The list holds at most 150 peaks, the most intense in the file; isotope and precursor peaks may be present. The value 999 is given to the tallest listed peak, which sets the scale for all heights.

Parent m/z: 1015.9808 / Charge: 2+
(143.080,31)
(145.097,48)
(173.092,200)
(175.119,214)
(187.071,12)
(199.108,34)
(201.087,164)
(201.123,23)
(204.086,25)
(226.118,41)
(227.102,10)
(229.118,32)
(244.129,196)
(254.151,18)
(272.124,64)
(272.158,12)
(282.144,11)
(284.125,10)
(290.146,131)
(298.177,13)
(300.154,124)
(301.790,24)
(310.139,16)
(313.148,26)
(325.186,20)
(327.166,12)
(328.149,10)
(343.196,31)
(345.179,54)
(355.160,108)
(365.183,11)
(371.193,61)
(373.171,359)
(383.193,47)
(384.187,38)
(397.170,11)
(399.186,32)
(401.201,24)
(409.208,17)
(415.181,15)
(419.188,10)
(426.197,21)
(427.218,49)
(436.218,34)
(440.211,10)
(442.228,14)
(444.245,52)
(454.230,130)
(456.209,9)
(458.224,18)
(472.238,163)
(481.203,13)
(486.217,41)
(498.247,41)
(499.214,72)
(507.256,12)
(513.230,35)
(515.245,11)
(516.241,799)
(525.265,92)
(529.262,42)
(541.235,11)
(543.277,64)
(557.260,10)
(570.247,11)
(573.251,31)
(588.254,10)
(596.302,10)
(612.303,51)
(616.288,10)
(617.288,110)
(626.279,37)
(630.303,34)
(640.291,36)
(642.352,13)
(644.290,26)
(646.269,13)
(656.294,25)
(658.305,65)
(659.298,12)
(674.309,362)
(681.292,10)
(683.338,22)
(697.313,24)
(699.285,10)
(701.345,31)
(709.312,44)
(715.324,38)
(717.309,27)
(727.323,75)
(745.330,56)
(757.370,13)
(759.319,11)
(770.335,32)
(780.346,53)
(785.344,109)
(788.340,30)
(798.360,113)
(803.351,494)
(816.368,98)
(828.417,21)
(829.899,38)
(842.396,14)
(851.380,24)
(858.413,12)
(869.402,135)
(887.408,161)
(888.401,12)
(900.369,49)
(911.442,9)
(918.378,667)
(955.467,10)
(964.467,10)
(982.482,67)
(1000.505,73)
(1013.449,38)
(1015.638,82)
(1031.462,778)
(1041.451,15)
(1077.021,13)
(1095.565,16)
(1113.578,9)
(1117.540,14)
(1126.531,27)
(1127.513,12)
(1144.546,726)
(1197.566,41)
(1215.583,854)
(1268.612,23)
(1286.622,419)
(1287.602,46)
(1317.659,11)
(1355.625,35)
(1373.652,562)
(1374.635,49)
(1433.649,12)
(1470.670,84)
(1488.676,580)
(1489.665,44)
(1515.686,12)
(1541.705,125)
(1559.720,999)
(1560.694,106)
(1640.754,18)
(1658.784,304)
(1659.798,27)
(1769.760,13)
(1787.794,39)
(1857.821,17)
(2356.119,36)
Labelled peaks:
y1+	175.12
y2+	290.15
y3+	419.19
y4+	516.24
y5+	617.29
y6+	674.31
y7+	803.35
y8+	918.38
y9+	1031.46
y10+	1144.55
y11+	1215.58
y12+	1286.62
y13+	1373.65
y14+	1488.68
y15+	1559.72
y16+	1658.78
y16++	829.90
b2+	173.09
b3+	244.13
b4+	373.17
b5+	472.24
b6+	543.28
b7+	658.31
b8+	745.33
b9+	816.37
b10+	887.41
b12+	1113.58
y4-NH3+	499.21
y6-H2O+	656.29
y7-H2O+	785.34
y8-H2O+	900.37
y9-H2O+	1013.45
y10-H2O+	1126.53
y10-NH3+	1127.51
y11-H2O+	1197.57
y12-H2O+	1268.61
y14-H2O+	1470.67
y15-H2O+	1541.71
b3-H2O+	226.12
b4-H2O+	355.16
b5-H2O+	454.23
b6-H2O+	525.27
b7-H2O+	640.29
b8-H2O+	727.32
b9-H2O+	798.36
b10-H2O+	869.40
b11-H2O+	982.48
b12-H2O+	1095.57
a2+	145.10
a4+	345.18
a5+	444.25
internal AA	143.08
internal AD	187.07
internal TP	199.11
internal AE	201.09
internal EV-CO	201.12
internal PE	227.10
internal EV	229.12
internal AAE	272.12
internal AEV-H2O	282.14
internal AEV	300.15
internal TPE-H2O	310.14
internal TPE	328.15
internal SAAL	343.20
internal AAEV	371.19
internal EVAD	415.18
y16+ isotope	1659.80
Best candidate: TAAEVADSAALLN[Deamidated]EGTPEDR
Confidence in the match: near certain, 99%
Other possibilities: nothing close
Elemental formula: C83H135N23O36
Share of listed intensity explained: 85%
Neutral mass: 2029.947 Da

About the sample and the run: In terms of species, the sample is from Sordaria macrospora. The sample: strain: R19027 (wild type); genotype: wild type; genome: PRJNA391581; material: mycelium; time: 7 days; medium: BMM liquid medium; method: trypsin digestion, pH 8. Digestion: trypsin.